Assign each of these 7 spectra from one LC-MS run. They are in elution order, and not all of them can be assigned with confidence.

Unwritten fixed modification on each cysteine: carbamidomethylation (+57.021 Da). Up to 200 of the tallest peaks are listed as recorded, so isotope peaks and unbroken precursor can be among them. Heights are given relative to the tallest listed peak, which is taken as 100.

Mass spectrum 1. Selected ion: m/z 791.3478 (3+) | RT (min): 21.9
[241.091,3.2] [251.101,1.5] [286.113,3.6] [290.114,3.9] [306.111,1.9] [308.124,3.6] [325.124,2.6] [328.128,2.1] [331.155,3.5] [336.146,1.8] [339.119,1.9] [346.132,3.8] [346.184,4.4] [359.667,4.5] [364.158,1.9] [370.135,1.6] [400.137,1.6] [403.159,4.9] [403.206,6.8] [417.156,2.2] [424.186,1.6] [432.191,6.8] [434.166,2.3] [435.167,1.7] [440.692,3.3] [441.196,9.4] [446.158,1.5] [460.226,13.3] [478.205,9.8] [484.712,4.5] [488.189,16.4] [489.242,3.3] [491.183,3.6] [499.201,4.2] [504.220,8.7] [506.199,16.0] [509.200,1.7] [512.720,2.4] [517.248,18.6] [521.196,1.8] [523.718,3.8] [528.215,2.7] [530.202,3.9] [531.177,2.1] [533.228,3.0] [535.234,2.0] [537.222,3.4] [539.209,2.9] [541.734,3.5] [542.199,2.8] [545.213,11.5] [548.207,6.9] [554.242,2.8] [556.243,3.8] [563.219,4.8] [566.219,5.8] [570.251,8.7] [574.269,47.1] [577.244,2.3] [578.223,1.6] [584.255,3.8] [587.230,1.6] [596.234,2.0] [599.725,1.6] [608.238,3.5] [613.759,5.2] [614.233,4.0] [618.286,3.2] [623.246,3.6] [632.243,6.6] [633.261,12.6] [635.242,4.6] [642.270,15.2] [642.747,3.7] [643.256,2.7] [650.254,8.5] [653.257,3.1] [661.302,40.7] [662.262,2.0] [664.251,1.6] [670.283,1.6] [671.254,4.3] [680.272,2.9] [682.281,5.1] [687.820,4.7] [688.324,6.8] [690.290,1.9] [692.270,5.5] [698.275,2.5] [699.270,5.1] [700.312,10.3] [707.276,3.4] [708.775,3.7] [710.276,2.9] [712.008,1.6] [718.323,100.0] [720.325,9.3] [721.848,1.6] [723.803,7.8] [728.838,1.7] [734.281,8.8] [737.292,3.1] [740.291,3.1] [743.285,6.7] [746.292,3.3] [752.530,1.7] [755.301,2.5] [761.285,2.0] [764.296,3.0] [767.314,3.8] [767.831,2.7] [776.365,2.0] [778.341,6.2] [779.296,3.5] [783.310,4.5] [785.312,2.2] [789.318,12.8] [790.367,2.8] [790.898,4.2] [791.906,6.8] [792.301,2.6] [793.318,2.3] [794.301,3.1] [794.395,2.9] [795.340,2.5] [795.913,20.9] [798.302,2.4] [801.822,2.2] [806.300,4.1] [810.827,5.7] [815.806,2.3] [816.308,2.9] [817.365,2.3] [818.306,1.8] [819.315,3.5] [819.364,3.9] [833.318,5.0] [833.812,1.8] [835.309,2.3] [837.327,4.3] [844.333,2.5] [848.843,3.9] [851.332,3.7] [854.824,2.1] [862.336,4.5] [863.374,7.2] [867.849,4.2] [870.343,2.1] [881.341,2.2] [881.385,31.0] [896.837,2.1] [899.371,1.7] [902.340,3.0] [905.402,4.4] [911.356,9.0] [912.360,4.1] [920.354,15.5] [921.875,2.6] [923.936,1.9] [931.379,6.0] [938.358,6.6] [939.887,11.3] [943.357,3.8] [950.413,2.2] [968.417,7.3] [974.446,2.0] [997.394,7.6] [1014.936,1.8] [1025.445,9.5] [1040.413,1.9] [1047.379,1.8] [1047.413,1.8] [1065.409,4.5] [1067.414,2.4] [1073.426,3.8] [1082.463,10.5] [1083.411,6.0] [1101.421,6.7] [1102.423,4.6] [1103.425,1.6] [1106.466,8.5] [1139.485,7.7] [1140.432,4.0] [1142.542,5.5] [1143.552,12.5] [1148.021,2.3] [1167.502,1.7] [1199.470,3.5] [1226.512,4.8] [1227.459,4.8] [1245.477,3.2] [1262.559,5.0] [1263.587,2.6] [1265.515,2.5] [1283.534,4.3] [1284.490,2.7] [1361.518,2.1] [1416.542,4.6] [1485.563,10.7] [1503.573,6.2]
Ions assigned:
y5: 489.242
y6: 618.286
y9: 905.402
y11: 1106.466
y13: 1262.559
y14^2: 688.324
b7: 698.275
b8: 755.301
b10: 997.394
b10^2: 499.201
b12: 1167.502
b12^2: 584.255
b9-H2O: 851.332
Sequences that fit:
1. GGSHETEGNQIGVSNSEAEAEGGR - 60%
2. another sequence or form - 40%

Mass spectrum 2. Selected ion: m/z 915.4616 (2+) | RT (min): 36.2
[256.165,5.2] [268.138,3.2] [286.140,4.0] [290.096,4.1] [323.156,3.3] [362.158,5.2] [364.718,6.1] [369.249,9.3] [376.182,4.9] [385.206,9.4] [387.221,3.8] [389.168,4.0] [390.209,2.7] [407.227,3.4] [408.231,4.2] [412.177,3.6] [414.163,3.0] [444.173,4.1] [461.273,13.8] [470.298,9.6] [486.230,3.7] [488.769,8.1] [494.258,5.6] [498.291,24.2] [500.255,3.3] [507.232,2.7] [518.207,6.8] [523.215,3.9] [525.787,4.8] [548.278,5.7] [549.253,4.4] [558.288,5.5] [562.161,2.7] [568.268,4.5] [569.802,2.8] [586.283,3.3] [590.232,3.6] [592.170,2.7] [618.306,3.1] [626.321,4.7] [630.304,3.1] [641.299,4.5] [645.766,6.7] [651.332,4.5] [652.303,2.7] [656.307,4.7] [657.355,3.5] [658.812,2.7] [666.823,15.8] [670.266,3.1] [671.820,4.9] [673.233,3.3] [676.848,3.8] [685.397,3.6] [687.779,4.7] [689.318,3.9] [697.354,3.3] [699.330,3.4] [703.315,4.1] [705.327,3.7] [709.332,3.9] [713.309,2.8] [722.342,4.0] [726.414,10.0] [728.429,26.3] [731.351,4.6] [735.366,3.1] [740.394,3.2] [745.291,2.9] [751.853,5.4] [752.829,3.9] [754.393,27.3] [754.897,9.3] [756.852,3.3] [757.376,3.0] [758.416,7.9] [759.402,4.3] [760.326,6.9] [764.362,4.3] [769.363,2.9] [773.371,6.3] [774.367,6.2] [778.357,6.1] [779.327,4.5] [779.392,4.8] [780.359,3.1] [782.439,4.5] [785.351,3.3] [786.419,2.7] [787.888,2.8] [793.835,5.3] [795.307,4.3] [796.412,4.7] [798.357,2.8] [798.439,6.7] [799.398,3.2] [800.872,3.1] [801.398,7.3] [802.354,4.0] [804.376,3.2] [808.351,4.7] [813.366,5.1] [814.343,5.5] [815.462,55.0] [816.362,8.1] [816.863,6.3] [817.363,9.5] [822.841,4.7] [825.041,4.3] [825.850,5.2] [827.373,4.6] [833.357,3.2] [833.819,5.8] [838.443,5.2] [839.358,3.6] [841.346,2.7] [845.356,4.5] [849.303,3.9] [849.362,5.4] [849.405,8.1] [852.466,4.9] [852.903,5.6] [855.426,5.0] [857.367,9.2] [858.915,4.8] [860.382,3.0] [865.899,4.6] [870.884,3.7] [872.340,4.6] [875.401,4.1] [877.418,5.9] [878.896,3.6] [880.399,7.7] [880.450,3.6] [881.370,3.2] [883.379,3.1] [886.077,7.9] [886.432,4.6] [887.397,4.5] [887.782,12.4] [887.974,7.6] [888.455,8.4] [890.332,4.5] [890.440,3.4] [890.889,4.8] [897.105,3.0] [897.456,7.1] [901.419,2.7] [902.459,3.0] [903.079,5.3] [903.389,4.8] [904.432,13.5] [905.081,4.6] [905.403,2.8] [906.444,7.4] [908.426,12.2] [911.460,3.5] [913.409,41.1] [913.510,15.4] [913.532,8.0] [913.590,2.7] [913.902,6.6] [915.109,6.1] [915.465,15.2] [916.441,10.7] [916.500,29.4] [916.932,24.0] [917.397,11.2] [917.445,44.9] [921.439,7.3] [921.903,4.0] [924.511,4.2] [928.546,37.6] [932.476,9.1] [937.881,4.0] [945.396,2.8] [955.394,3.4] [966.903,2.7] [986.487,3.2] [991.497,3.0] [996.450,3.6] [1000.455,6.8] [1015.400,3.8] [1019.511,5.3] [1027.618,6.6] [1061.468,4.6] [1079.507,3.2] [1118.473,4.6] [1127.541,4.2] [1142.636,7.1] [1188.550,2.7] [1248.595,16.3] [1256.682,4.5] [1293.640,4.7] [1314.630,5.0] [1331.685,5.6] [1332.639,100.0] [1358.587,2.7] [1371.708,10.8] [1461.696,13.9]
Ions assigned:
y3: 390.209
y5: 548.278
y7: 758.416
y9: 932.476
y10: 1019.511
y13: 1332.639
y13^2: 666.823
y15^2: 787.888
y17^2: 858.915
b3: 256.165
b4: 369.249
b5: 498.291
y13-H2O: 1314.630
y14-H2O^2: 722.342
a5: 470.298
precursor^2: 915.465
int. AALE: 385.206
Sequences that fit:
1. IAALEPESSSSPISATNR - 90%
Monoisotopic mass: 1828.9167 Da

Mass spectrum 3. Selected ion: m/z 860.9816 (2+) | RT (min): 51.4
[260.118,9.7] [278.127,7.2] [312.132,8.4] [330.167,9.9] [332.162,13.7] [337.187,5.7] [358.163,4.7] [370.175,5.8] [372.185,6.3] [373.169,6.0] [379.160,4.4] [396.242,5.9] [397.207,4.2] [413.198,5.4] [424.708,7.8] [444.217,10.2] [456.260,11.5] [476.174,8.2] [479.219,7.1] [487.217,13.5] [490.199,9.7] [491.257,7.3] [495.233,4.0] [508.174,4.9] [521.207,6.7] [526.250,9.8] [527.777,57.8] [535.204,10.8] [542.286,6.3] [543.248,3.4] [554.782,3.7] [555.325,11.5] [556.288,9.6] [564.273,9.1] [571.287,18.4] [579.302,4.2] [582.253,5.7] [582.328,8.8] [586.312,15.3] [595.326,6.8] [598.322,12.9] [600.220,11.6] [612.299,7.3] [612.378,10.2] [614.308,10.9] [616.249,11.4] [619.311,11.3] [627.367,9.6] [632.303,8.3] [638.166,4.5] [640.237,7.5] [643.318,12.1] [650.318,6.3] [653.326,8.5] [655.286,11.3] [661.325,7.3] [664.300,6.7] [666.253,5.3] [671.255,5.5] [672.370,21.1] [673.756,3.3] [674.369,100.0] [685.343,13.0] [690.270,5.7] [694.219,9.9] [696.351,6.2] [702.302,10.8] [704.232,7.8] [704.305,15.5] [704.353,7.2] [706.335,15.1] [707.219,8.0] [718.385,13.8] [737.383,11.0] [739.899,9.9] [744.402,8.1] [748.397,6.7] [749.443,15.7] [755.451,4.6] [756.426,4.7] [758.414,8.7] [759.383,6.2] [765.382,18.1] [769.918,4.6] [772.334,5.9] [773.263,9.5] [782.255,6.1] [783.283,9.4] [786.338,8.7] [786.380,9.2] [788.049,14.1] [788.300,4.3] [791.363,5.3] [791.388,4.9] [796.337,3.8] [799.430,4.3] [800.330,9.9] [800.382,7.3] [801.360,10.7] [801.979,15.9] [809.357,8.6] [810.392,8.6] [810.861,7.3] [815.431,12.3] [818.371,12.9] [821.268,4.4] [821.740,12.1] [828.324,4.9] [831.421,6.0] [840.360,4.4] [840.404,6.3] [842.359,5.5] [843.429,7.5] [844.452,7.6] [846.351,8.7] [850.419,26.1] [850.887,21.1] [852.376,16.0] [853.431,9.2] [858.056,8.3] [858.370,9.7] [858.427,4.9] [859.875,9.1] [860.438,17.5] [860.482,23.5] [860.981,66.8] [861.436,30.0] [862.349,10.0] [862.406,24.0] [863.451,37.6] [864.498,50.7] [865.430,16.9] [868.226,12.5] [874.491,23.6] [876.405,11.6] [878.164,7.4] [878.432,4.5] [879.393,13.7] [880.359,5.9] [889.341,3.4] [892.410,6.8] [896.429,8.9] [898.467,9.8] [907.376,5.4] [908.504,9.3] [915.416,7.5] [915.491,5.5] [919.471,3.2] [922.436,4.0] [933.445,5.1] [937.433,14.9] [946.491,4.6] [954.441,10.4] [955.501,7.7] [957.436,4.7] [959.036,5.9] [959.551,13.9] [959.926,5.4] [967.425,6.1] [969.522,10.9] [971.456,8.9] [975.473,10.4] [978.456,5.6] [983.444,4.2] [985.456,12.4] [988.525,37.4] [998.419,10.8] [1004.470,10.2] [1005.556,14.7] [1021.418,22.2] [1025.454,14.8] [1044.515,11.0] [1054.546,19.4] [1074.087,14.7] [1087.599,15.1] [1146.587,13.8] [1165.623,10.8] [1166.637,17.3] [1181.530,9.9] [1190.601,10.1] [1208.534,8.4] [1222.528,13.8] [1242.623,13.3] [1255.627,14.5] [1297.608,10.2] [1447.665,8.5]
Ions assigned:
y5: 612.378
y6: 749.443
y10: 1165.623
b3: 330.167
b7: 744.402
y8-H2O: 959.551
precursor^2: 860.981
Sequences that fit:
1. EISILSTIDHPNIIR - 90%
Monoisotopic mass: 1719.9519 Da

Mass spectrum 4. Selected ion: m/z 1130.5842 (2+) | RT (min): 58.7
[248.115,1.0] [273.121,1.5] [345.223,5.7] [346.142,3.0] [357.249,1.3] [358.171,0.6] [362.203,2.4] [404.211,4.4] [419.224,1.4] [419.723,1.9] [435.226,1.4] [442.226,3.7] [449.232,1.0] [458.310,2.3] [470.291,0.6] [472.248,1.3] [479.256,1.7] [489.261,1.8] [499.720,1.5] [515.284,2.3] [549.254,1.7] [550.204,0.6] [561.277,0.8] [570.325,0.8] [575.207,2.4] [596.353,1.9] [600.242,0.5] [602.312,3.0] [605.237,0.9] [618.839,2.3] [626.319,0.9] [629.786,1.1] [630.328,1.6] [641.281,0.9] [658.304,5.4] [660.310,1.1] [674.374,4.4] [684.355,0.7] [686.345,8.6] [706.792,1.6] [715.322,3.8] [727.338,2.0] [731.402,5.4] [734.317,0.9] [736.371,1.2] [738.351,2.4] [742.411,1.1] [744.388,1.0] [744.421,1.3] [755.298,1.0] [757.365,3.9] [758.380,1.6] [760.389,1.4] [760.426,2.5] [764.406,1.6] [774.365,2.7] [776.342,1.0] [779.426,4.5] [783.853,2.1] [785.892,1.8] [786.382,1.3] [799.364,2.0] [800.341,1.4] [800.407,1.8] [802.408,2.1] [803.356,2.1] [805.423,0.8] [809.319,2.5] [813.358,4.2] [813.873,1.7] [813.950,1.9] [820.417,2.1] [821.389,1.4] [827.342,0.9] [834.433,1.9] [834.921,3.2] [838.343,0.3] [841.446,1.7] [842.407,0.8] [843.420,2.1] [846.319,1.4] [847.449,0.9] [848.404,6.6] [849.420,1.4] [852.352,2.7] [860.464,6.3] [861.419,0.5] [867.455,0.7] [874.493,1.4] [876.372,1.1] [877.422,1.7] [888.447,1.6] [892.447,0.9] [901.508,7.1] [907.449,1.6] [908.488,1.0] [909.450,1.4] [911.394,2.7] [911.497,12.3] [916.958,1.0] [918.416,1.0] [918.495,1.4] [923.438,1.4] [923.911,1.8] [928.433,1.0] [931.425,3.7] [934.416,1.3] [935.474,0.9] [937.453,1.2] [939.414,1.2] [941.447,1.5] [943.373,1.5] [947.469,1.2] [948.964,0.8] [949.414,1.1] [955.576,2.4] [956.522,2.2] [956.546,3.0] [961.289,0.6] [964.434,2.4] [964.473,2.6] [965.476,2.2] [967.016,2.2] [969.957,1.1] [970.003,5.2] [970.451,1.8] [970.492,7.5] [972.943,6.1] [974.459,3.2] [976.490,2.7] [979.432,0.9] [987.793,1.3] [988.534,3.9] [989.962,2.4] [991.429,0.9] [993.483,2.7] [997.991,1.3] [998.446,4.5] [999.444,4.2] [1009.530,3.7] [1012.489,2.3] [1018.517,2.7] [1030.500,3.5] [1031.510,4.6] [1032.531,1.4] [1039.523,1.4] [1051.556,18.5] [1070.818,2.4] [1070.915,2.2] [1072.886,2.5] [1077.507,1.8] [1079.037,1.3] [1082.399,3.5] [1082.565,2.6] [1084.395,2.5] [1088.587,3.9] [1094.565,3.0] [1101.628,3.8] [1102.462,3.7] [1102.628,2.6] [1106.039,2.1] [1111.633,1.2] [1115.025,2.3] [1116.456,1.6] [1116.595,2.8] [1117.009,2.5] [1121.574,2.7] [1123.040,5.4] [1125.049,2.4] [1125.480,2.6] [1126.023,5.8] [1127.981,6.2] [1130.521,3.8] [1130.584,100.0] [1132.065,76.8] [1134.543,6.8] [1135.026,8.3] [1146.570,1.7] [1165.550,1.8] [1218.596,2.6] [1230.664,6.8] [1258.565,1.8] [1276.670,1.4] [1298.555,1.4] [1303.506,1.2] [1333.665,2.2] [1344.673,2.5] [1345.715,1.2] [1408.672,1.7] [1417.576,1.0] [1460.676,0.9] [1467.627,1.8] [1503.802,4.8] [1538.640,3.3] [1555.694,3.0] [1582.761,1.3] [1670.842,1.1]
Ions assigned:
y3: 345.223
y4: 458.310
y7: 731.402
y9: 901.508
y10: 988.534
y11: 1101.628
y12: 1230.664
y15: 1503.802
y21^2: 1031.510
b5: 442.226
b7: 658.304
b8: 757.365
b10: 931.425
b11: 1030.500
b11-H2O: 1012.489
precursor-H2O^2: 1121.574
precursor^2: 1130.584
y11 M+1: 1102.628
Sequences that fit:
1. VVAGDTDVSSVELSGISDALVAR - 99%
Monoisotopic mass: 2259.1594 Da

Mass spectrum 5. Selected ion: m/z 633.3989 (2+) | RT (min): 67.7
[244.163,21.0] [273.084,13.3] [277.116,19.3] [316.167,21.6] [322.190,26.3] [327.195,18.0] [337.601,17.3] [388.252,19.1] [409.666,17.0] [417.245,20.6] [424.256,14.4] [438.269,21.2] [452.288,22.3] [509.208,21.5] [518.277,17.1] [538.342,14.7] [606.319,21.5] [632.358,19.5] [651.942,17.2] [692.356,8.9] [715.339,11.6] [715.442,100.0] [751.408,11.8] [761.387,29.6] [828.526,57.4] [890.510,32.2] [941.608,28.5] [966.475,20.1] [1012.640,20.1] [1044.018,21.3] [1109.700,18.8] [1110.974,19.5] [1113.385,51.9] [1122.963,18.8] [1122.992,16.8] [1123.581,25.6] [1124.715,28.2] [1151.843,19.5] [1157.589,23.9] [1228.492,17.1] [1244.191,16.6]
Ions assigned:
y7: 715.442
y8: 828.526
y9: 941.608
y10: 1012.640
y11: 1109.700
b5: 438.269
Sequences that fit:
1. GVPAIIGVLASIR - 90%
Monoisotopic mass: 1264.7867 Da

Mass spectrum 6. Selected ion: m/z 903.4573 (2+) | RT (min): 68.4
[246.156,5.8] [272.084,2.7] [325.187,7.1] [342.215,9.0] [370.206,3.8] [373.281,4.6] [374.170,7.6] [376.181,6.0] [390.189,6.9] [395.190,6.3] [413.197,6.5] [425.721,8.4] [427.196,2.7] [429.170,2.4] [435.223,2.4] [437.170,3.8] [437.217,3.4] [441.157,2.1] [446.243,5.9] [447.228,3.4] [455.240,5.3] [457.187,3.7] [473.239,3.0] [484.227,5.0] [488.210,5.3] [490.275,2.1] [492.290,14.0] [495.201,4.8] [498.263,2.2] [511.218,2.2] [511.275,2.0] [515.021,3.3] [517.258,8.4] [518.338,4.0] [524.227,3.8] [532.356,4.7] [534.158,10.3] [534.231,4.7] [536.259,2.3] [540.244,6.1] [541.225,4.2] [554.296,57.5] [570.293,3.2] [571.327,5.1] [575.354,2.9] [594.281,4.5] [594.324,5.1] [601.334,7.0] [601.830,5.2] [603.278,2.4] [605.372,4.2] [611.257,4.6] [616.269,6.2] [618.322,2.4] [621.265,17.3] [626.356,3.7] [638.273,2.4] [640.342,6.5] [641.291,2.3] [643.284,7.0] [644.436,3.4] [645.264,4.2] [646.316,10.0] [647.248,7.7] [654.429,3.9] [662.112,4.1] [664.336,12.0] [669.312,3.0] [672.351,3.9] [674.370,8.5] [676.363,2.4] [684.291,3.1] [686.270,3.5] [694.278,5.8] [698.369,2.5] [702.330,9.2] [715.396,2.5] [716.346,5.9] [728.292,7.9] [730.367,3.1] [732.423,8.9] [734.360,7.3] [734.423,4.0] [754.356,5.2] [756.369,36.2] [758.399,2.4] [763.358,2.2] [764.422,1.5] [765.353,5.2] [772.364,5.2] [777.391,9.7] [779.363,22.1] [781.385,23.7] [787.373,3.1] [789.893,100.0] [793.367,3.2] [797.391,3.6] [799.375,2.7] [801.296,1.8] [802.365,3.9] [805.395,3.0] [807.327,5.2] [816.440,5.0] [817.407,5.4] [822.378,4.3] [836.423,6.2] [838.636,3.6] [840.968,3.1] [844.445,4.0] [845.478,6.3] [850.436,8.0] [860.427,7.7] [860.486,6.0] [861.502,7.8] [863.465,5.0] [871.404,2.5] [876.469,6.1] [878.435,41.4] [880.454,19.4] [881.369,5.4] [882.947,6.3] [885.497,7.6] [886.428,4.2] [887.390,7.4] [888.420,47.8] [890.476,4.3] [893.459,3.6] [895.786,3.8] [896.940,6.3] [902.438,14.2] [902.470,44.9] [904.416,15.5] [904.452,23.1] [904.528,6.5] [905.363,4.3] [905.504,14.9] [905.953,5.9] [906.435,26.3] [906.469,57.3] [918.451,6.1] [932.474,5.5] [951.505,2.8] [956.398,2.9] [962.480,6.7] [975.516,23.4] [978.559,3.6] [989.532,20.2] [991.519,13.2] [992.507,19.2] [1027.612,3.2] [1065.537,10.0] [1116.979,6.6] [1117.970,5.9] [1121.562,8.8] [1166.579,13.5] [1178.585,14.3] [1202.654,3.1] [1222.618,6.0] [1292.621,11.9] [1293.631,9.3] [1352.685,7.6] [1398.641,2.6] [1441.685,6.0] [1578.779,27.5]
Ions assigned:
y4: 540.244
y6: 781.385
y7: 880.454
y8: 951.505
y9: 1065.537
y10: 1166.579
y12: 1352.685
y14: 1578.779
y14^2: 789.893
b3: 325.187
b6: 640.342
b5-NH3: 524.227
b11-NH3: 1121.562
Sequences that fit:
1. NLPESVTNAVLQDMFK - 99%
Monoisotopic mass: 1804.9029 Da

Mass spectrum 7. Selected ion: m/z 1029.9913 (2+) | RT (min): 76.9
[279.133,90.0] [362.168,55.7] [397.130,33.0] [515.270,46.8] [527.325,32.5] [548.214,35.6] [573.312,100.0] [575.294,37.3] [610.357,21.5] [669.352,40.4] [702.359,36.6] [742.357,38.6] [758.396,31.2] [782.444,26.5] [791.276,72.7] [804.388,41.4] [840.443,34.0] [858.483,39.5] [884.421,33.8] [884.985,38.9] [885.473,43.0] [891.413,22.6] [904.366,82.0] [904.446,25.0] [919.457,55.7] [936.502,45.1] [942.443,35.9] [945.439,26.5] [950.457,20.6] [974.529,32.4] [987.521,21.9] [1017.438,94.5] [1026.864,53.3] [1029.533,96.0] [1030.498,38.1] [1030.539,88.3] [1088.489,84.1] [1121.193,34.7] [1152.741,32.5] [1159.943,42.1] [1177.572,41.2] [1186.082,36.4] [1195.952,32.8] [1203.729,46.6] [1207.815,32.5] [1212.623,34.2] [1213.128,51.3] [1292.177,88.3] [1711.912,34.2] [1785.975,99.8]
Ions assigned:
y5: 573.312
y8: 758.396
b6: 791.276
b7: 904.366
b8: 1017.438
b9: 1088.489
y9-NH3: 840.443
Sequences that fit:
1. [Acetyl]-M[Oxidation]EDIEDLLAGGVGGAPPGFR - 90%
Monoisotopic mass: 2057.9728 Da

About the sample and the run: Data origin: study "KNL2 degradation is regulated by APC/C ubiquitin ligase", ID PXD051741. The sample comes from Arabidopsis thaliana. GS-tagged KNL2 was affinity-purified on IgG magnetic beads from PSB-D cell extracts, separated by SDS-PAGE, and the gel lanes were sliced and digested in-gel with trypsin. Peptides were run on a C18 nanoLC coupled to a maXis plus UHR-QTOF with DDA and CID. The sample: extract: IgG bead affinity purification, in-gel tryptic digest. Protein cleavage by trypsin. The instrument was maXis.